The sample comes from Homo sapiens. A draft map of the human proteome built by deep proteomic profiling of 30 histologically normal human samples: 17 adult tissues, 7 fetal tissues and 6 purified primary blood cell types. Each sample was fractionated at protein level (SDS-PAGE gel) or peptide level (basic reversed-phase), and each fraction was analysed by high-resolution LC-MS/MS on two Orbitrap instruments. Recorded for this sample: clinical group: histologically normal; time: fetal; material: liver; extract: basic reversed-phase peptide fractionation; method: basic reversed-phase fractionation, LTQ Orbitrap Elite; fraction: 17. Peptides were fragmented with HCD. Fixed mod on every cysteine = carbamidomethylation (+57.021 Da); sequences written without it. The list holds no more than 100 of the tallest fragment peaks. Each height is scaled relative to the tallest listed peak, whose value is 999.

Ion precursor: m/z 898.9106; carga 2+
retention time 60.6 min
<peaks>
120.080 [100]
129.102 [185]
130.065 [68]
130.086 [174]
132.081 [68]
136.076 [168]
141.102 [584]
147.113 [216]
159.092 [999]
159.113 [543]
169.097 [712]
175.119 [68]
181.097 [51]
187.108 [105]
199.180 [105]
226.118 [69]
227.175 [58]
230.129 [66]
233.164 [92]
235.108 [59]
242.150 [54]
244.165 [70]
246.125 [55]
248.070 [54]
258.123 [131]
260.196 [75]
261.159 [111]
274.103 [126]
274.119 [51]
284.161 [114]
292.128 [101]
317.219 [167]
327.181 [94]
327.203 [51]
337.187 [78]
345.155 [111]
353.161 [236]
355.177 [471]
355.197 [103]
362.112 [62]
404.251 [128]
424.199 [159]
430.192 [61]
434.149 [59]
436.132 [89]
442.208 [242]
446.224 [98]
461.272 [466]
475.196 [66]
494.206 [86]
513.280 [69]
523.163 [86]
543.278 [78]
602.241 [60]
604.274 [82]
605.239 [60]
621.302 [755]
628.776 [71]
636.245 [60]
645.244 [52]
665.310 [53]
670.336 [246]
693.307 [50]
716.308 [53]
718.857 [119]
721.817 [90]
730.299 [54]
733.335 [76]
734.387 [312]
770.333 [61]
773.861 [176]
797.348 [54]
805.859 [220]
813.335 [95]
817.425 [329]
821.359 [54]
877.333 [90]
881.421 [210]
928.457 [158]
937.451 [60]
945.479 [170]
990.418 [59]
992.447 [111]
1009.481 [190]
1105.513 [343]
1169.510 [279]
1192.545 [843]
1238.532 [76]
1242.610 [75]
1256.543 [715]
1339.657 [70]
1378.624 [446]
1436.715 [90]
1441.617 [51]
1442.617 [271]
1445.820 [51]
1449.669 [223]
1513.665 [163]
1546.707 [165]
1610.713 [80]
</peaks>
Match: SVPAWSCQM[Oxidation]ICGSGLK, 99%
Mods: oxidation on M9 | Formula: C75H121N21O24S3 | Calculated mass: 1795.8055 Da | Precursor mass error: +0.6 ppm | Explained intensity: 73% | Source protein: Acetyl-CoA acetyltransferase, cytosolic (ACAT2, Q9BWD1) | Protein's organism: Homo sapiens | Observed mass: 1795.807 Da | Residues the ladder does not order: S1-V2
Annotated peaks:
147.11,y1
260.20,y2
317.22,y3
404.25,y4
461.27,y5
621.30,y6
734.39,y7
881.42,y8
1009.48,y9
1169.51,y10
1256.54,y11
628.78,y11++
1442.62,y12
721.82,y12++
1513.67,y13
1610.71,y14
805.86,y14++
187.11,b2
284.16,b3
355.20,b4
129.10,y1-H2O
130.09,y1-NH3
604.27,y6-NH3
817.43,y8-CH4SO
945.48,y9-CH4SO
992.45,y9-NH3
1105.51,y10-CH4SO
1192.55,y11-CH4SO
1238.53,y11-H2O
1378.62,y12-CH4SO
1449.67,y13-CH4SO
1546.71,y14-CH4SO
773.86,y14-CH4SO++
797.35,y14-NH3++
169.10,b2-H2O
337.19,b4-H2O
770.33,b7-H2O
159.11,a2
327.20,a4
230.13,int(AW-CO)
246.13,int(WS-CO)
248.07,int(SC)
258.12,int(AW)
274.12,int(WS)
345.16,int(AWS)
355.18,int(PAW)
362.11,int(CGSG)
434.15,int(WSC)
436.13,int(CQM[Oxidation])
442.21,int(PAWS)
523.16,int(SCQM[Oxidation])
602.24,int(PAWSC)
730.30,int(PAWSCQ)
159.09,imm(W)